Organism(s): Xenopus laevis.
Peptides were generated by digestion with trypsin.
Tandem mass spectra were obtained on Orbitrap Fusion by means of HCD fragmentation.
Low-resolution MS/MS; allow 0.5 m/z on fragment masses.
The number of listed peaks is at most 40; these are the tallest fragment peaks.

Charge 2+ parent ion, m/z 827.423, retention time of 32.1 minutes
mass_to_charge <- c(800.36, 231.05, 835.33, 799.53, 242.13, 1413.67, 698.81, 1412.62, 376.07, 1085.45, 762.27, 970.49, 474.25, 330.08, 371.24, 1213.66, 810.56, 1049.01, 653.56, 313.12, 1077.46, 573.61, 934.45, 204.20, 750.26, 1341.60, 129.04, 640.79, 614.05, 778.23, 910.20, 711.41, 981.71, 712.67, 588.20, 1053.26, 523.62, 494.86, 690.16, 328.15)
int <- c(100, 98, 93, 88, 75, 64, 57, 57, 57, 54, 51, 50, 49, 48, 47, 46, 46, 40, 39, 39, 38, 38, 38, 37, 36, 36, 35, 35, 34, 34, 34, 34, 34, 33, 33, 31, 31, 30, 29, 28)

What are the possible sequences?
LQAQQDAVNIVCHSK
Conf.: confident

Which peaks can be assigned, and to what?
129.04 -> y1-H2O | 242.13 -> b2 | 313.12 -> b3 | 371.24 -> y3 | 474.25 -> y4 | 800.36 -> y7 | 970.49 -> y9 | 1085.45 -> y10 | 1213.66 -> y11 | 1341.60 -> y12 | 1412.62 -> y13

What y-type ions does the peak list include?
y3, y4, y7, y9, y10, y11, y12 and y13.

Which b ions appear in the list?
b2 and b3.